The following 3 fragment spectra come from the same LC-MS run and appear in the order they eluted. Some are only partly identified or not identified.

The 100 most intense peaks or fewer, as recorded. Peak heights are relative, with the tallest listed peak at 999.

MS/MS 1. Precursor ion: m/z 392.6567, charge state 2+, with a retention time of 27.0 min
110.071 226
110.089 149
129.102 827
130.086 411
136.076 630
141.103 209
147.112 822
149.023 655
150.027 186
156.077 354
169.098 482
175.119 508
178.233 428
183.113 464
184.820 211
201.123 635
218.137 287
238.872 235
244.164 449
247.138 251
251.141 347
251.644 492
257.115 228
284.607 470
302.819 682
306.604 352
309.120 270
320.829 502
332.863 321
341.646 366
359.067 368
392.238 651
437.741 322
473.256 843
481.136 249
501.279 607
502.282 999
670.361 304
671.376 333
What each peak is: no ion series assigned
Candidates, best first: unknown

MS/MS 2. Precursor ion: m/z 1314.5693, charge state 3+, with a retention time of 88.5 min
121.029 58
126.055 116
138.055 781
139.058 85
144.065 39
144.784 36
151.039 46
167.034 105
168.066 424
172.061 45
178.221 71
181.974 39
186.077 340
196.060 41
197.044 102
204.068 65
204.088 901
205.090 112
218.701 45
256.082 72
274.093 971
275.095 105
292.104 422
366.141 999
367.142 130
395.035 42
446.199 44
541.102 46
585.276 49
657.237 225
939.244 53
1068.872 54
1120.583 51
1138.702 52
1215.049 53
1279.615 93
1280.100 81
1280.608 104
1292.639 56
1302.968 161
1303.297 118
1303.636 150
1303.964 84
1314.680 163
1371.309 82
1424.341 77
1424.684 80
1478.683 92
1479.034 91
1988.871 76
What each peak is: no ion series assigned
Candidates, best first: unknown

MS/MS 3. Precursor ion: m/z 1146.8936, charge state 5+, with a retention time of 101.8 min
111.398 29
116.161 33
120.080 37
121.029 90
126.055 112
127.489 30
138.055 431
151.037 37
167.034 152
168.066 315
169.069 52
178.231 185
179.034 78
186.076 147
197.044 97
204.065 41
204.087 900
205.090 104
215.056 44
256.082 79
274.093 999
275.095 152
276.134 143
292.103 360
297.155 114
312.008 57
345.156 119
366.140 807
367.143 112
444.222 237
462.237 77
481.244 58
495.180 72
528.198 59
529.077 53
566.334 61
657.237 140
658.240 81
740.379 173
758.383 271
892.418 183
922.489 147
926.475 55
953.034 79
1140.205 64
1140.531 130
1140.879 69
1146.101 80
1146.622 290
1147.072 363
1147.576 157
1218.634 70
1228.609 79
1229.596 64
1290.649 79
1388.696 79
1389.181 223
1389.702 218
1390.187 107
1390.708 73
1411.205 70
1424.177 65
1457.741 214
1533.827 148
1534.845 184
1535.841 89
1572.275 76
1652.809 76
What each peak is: no ion series assigned
Candidates, best first: no peptide assigned

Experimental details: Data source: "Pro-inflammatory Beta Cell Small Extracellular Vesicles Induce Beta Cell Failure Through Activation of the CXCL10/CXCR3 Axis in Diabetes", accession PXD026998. The sample under study is from Mus musculus. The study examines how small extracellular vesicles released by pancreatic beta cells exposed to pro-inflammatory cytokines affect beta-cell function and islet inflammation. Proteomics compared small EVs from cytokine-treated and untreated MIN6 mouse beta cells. The sample: strain: MIN6; material: small extracellular vesicles from beta cells. Protease for the digest: trypsin. The instrument was Orbitrap Fusion Lumos, and the fragmentation method was HCD.